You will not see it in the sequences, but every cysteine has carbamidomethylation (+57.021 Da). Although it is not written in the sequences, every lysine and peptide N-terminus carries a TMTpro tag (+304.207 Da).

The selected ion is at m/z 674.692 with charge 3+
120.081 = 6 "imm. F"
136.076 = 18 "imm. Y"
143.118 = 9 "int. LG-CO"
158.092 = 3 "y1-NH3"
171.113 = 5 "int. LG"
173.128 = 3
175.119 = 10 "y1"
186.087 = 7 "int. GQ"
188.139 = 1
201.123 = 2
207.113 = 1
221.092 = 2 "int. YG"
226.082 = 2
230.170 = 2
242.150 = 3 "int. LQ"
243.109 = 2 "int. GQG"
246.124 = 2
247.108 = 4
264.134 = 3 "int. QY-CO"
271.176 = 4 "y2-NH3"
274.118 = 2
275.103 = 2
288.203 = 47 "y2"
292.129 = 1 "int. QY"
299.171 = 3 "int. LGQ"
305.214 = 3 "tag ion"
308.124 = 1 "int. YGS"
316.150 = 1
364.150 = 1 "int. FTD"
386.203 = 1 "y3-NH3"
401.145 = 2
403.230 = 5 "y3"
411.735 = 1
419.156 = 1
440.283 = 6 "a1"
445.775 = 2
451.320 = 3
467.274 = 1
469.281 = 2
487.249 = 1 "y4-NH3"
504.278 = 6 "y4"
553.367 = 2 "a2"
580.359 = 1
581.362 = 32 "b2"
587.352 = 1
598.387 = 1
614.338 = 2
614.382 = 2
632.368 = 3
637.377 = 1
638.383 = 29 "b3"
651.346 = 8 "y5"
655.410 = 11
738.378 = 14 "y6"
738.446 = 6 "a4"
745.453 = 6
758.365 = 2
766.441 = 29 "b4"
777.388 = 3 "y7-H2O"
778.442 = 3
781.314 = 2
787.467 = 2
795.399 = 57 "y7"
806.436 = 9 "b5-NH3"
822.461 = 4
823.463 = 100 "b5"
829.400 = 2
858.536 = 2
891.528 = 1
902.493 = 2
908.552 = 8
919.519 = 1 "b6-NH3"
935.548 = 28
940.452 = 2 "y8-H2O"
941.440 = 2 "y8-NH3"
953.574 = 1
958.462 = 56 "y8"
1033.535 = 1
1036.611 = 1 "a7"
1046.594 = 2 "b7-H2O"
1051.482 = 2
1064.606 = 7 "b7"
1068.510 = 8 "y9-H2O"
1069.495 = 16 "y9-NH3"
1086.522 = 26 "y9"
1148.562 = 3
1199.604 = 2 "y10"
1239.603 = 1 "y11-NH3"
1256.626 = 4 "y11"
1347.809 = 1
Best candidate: YLGQGLQYGSFTDLR [99%]
PTMs: only the fixed ones
Calculated monoisotopic mass: 2021.0543 Da
Share of listed intensity explained: 82%
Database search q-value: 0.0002
Protein: Protein bassoon (Bsn, O88778)
Position in protein: 2025-2039
Taxon: Rattus norvegicus
Observed mass: 2021.054 Da

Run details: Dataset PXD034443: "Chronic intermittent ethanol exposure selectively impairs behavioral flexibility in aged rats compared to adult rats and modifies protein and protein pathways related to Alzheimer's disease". The sample under study is from Rattus norvegicus. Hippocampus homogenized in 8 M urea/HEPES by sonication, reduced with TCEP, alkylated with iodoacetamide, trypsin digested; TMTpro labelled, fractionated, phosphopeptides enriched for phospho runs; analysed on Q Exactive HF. Recorded for this sample: material: hippocampus; time: young adult (8 weeks old at start); tmt mix: ethanol gavage and water gavage rats; fraction: 9. The peptides come from proteins digested with trypsin. These spectra were measured on Q Exactive HF.